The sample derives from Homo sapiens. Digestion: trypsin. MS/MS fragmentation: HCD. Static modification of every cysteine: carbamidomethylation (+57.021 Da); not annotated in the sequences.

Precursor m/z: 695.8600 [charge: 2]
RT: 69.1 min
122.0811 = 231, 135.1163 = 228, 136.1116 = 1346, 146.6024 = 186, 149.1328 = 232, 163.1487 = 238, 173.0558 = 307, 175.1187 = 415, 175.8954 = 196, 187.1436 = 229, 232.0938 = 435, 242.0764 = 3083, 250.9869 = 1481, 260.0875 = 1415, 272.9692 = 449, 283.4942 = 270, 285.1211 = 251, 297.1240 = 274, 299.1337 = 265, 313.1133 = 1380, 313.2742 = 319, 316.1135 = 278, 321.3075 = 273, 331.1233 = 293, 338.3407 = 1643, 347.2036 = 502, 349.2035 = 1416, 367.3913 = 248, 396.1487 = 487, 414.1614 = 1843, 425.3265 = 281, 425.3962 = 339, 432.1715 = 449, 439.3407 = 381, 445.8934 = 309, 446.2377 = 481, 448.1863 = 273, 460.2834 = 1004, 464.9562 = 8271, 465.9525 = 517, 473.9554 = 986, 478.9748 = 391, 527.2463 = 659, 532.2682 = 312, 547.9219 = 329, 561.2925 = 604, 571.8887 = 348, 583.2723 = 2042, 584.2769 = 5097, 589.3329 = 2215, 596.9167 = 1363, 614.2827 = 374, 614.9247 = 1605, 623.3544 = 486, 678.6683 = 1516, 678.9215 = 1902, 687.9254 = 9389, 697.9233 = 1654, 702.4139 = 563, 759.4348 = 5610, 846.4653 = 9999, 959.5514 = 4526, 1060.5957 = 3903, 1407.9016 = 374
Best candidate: DGSATLSGIQ(deam)LATR (prob. 0.99)
Calculated monoisotopic mass: 1389.7100 Da
Explained intensity: 44%
Species: Homo sapiens
Residues the ladder does not order: D1-G2, A12-T13
Fragment annotation: 173.0558 [b2], 175.1187 [y1], 232.0938 [a3], 242.0764 [b3-H2O], 260.0875 [b3], 313.1133 [b4-H2O], 331.1233 [b4], 347.2036 [y3], 414.1614 [b5-H2O], 432.1715 [b5], 460.2834 [y4], 527.2463 [b6-H2O], 589.3329 [y5], 614.2827 [b7-H2O], 702.4139 [y6], 759.4348 [y7], 846.4653 [y8], 959.5514 [y9], 1060.5957 [y10]